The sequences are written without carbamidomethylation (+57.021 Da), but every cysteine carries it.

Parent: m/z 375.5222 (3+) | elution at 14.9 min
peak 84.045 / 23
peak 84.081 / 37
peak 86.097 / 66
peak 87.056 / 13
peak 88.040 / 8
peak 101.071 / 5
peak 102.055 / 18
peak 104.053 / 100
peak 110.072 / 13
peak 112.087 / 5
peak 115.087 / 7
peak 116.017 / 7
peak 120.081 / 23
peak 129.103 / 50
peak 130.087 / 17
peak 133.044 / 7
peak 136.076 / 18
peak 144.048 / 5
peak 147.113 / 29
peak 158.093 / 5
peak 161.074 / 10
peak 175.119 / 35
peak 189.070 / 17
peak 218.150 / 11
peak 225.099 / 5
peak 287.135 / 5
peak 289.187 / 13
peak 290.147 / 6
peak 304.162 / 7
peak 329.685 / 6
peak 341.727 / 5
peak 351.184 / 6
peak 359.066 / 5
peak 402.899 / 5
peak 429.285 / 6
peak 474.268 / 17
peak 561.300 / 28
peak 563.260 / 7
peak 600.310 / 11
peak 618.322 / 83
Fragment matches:
  147.113 y1 +K
  218.150 y2 +A
  289.187 y3 +A
  563.260 b4
  129.103 y1-18
  130.087 y1-17
  84.045 imm(E-18)
  84.081 imm(K-17)
  86.097 imm(L/I)
  87.056 imm(N)
  102.055 imm(E)
  112.087 imm(R-17)
  133.044 imm(C(cam))
  136.076 imm(Y)
Top hit: YRENCLAAK, 0.99
Molecular formula: C47H77N15O15S
Theoretical neutral mass: 1123.5444 Da
Error: +0.3 ppm
Cleavages seen: 4 of 8
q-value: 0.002
Protein match: Cell cycle checkpoint protein RAD17 (RAD17, O75943)
Species: Homo sapiens
Neutral mass: 1123.545 Da
Residues whose order the peaks leave open: Y1-N4, C5-L6

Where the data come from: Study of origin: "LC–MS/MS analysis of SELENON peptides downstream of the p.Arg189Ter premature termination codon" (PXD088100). Derived from Homo sapiens. Experimental condition: strain: HEK293; material: cultured cells; genotype: expressing wild-type SELENON (FLAG-tagged); treatment: sodium selenite; dose: 1 µM; extract: FLAG immunoprecipitation, gel-separated. Proteins were proteolysed with trypsin. Peptides were fragmented with HCD and the spectra were recorded on Q Exactive.